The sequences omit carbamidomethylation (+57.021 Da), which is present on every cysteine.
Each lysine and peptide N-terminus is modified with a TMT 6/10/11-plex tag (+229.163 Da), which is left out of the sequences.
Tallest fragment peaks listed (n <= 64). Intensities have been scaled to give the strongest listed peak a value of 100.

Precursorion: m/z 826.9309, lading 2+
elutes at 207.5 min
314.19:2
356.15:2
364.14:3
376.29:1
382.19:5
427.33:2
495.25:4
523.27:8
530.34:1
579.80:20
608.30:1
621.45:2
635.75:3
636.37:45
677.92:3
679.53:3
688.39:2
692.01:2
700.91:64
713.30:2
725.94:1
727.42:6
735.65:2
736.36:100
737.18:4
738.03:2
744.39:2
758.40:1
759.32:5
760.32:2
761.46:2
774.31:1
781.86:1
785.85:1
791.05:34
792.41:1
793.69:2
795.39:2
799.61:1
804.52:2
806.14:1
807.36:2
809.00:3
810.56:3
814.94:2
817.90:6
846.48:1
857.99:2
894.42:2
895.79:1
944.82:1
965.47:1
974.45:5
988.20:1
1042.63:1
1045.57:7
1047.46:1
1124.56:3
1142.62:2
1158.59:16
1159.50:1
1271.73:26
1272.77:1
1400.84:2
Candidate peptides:
#1 LSEEASQALIEAY: 99%
Theoretical neutral mass: 1651.8508 Da | Error: -2.1 ppm | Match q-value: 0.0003 | Observed mass: 1651.847 Da
Assigned peaks:
314.19:2 ?
356.15:2 ?
364.14:3 y3-18
376.29:1 ?
382.19:5 y3
427.33:2 ?
495.25:4 y4
523.27:8 ?
530.34:1 ?
579.80:20 ?
608.30:1 y5
621.45:2 ?
635.75:3 ?
636.37:45 ?
677.92:3 ?
679.53:3 y6
688.39:2 ?
692.01:2 ?
700.91:64 ?
713.30:2 ?
725.94:1 ?
727.42:6 ?
735.65:2 ?
736.36:100 ?
737.18:4 ?
738.03:2 ?
744.39:2 ?
758.40:1 ?
759.32:5 b5
760.32:2 b5 13C
761.46:2 ?
774.31:1 ?
781.86:1 ?
785.85:1 ?
791.05:34 ?
792.41:1 ?
793.69:2 ?
795.39:2 ?
799.61:1 ?
804.52:2 ?
806.14:1 ?
807.36:2 y7
809.00:3 ?
810.56:3 ?
814.94:2 ?
817.90:6 prec-18^2
846.48:1 b6
857.99:2 ?
894.42:2 y8
895.79:1 ?
944.82:1 ?
965.47:1 ?
974.45:5 b7
988.20:1 ?
1042.63:1 ?
1045.57:7 b8
1047.46:1 ?
1124.56:3 ?
1142.62:2 ?
1158.59:16 b9
1159.50:1 b9 13C
1271.73:26 b10
1272.77:1 b10 13C
1400.84:2 ?

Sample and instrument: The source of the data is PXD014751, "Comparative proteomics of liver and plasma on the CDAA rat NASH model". This sample is of Rattus norvegicus origin. Sample details: strain: Han Wistar (RjHan:WI); time: 12 weeks on diet; diet: CDAA and CSAA animals mixed in one TMT plex. Digest: trypsin. Fragmentation: CID; instrument: Orbitrap Fusion Lumos. The fragment scans are low resolution (about ±0.5 m/z).